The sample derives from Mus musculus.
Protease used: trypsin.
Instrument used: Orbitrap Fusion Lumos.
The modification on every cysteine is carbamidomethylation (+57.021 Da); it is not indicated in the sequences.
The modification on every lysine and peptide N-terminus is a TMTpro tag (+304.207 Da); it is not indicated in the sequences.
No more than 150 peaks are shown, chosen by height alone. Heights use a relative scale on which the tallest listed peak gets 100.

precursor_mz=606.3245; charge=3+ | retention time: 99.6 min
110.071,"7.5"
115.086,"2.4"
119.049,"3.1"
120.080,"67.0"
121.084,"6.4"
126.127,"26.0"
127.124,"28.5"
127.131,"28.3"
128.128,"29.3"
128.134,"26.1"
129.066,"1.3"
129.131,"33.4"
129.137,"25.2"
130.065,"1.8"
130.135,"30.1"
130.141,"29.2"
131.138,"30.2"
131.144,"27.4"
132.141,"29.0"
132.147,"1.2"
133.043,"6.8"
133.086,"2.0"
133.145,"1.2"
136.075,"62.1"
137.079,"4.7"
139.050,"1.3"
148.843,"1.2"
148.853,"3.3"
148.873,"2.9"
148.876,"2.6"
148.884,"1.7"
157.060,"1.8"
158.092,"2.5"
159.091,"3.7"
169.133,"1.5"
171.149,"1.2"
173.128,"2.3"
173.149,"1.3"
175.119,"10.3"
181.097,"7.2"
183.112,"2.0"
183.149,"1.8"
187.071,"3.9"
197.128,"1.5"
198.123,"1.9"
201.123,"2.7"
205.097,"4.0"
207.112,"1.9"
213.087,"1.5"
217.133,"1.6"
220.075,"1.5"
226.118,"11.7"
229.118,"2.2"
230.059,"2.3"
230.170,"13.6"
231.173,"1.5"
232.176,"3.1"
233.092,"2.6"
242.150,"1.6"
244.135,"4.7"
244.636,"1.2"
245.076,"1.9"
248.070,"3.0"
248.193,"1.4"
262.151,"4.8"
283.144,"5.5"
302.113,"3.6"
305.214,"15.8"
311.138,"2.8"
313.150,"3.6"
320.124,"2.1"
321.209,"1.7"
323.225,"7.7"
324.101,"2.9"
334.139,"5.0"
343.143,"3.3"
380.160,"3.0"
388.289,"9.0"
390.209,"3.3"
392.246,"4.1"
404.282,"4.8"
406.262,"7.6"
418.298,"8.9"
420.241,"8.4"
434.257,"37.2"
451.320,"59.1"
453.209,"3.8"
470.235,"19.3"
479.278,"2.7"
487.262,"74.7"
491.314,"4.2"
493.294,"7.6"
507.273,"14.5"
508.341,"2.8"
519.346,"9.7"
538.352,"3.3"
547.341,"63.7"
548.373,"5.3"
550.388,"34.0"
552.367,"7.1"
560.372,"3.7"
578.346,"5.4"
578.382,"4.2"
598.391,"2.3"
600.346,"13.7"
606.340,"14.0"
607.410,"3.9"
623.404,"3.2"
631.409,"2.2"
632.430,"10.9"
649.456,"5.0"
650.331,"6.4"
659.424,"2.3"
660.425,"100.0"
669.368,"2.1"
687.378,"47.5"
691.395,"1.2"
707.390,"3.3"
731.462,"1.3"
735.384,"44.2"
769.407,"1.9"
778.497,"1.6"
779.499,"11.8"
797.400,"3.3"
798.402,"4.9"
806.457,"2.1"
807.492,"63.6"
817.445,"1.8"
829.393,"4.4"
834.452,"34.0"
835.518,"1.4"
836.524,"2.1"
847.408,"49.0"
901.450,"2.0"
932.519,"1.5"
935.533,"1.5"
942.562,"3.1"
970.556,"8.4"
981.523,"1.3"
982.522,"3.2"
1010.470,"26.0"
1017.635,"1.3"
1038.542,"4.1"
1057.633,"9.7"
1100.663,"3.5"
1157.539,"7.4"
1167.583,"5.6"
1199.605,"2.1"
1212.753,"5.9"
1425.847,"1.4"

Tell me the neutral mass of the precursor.
The calculation (m/z − 1.00728) × 3 returns 1815.952 Da.

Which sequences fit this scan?
ELLFYCSLPQSR (0.99)

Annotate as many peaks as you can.
660.43 (b3+); 487.26 (y4+); 120.08 (Imm-F); 547.34 (b2+); 807.49 (b4+); 136.08 (Imm-Y); 847.41 (y7+); 687.38 (y6+); 434.26 (b1+); 129.13 (reporter); 131.14 (reporter); 130.14 (reporter); 128.13 (reporter); 130.14 (reporter); 132.14 (reporter); 127.12 (reporter); 127.13 (reporter); 131.14 (reporter); 128.13 (reporter); 126.13 (reporter); 1010.47 (y8+); 129.14 (reporter); 470.24 (y4-NH3+); 305.21 (whole tag); 600.35 (y5+); 779.50 (a4+); 226.12 (int(PQ)); 632.43 (a3+); 175.12 (y1+); 519.35 (a2+); 970.56 (b5+); 406.26 (a1+); 1157.54 (y9+); 133.04 (Imm-C(cam)); 121.08 (Imm-F isotope); 283.14 (int(FY-CO)); 262.15 (y2+); 244.14 (y4++); 137.08 (Imm-Y isotope); 829.39 (y7-H2O+); 313.15 (int(PQS)); 390.21 (y3+); 942.56 (a5+); 248.07 (int(CS)); 324.10 (int(YC)); 311.14 (int(FY)); 201.12 (int(SL)); 158.09 (y1-NH3+); 230.06 (int(CS-H2O)); 173.13 (int(SL-CO)); 1199.61 (b7-H2O+); 669.37 (y6-H2O+); 183.11 (int(SL-H2O)); 198.12 (int(PQ-CO)); 220.08 (int(CS-CO)); 132.15 (reporter); 244.64 (y4++ isotope); 133.15 (reporter)
Probably co-isolated: SVDEVFGEVVK/3 at m/z 606.02, with 451.32 (y1+); 491.31 (b2+); 550.39 (y2+); 606.34 (b3+); 649.46 (y3+); 735.38 (b4+); 778.50 (y4+); 834.45 (b5+); 835.52 (y5+); 981.52 (b6+); 1038.54 (b7+); 1167.58 (b8+)